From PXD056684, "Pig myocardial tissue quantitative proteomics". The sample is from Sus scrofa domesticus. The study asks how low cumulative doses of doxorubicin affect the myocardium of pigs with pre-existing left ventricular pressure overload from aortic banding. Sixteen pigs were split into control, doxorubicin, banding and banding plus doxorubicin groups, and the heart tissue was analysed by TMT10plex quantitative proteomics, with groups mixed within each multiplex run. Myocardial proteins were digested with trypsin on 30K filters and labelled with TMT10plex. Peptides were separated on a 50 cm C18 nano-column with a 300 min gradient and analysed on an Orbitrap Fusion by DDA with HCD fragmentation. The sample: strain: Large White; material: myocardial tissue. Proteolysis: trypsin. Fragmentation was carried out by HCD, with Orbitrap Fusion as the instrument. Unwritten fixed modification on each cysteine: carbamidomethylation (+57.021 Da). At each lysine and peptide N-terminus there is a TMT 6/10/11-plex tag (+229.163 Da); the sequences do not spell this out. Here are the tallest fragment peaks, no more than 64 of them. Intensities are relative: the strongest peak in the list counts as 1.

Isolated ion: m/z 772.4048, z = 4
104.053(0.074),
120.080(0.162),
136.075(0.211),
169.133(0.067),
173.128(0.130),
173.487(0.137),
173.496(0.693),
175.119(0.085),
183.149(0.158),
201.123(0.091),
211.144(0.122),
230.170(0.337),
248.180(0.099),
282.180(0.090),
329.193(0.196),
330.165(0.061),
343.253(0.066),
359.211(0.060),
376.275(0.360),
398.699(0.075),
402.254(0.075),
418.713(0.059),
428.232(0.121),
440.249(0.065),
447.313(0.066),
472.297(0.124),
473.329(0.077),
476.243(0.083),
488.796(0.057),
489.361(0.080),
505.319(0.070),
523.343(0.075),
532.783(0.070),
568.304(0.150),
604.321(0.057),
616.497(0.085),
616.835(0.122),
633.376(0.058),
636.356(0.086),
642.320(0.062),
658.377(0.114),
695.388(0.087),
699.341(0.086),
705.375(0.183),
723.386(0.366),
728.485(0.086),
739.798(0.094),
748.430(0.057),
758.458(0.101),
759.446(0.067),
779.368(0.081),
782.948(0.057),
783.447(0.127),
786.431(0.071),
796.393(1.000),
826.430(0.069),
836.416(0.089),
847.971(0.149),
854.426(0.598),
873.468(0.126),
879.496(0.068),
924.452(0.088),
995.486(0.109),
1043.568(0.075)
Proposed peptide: ATFSSMPLAASISAVSLEVAQPGPSEGPR (90%)
Modified residues: only the fixed ones | Chemical formula: C132[13C]4H221N34[15N]O44S | Share of listed intensity explained: 47% | Bonds covered: 11 of 28 | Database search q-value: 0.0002 | Observed mass: 3085.590 Da | Order not shown by the fragments: A1-T2, F3-S4, P7-V19, P24-E26, G27-P28
Peak annotations:
* 104.053 = immonium M
* 120.080 = immonium F
* 175.119 = y1
* 230.170 = whole tag
* 282.180 = int(PLA)
* 329.193 = y3
* 330.165 = int(SLE)
* 398.699 = y8 2+
* 402.254 = b2
* 440.249 = int(PLAAS)
* 636.356 = b4
* 642.320 = y6
* 695.388 = a5
* 699.341 = y7
* 705.375 = b5-H2O
* 723.386 = b5
* 779.368 = y8-NH3
* 796.393 = y8
* 826.430 = a6
* 836.416 = b6-H2O
* 854.426 = b6
* 924.452 = y9
* 995.486 = y10